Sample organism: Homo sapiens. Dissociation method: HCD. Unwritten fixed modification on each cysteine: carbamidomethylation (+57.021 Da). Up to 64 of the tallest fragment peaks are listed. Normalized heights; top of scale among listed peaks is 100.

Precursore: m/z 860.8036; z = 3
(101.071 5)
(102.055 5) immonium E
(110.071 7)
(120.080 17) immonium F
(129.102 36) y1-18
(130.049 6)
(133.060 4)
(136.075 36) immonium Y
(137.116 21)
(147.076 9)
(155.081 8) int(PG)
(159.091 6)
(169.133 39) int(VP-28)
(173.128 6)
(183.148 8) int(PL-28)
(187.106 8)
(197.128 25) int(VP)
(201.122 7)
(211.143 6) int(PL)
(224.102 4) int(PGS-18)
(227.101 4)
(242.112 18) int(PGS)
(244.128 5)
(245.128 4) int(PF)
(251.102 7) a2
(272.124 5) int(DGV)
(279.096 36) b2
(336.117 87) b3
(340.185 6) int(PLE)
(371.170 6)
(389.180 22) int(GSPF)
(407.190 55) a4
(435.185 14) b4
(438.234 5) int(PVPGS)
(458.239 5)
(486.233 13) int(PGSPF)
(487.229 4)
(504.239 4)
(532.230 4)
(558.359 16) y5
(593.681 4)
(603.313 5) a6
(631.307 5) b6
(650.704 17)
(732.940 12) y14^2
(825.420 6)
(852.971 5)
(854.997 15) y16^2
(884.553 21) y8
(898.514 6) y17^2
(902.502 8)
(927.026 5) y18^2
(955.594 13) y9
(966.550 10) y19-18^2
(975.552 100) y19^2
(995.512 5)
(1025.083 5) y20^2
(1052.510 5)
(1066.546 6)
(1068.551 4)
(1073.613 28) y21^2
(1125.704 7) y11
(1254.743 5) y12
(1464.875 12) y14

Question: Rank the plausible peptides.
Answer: {"YDGVPVPGSPFPLEAVAPTKPSKVK": "confident"}